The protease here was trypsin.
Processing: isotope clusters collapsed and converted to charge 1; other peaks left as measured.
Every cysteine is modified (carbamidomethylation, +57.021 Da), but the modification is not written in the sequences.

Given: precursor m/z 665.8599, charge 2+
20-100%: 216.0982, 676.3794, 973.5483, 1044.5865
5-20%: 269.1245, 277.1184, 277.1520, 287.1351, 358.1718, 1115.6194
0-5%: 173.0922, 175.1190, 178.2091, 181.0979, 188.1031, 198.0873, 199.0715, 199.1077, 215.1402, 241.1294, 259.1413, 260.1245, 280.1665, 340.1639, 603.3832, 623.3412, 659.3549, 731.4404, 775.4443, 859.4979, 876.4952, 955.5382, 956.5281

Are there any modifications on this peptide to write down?
No modification to report.

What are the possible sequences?
NTAAPTVPIYQR - 99%

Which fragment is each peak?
{"int. TA": 173.0922, "y1": 175.1190, "int. PT-H2O": 181.0979, "a2": 188.1031, "b2-H2O": 198.0873, "b2-NH3": 199.0715, "int. PT": 199.1077, "b2": 216.0982, "a3": 259.1413, "b3-H2O": 269.1245, "b3": 287.1351, "b4-H2O": 340.1639, "b4": 358.1718, "y5-NH3": 659.3549, "y5": 676.3794, "y6": 775.4443, "y7": 876.4952, "y8-H2O": 955.5382, "y8-NH3": 956.5281, "y8": 973.5483, "y9": 1044.5865, "y10": 1115.6194}

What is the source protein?
Heat shock 70 kDa protein cognate 5 (LOC113505692, A0A7E5WTY1, Trichoplusia ni), residues 34 to 45.

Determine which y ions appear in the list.
y1, y5, y6, y7, y8, y9 and y10.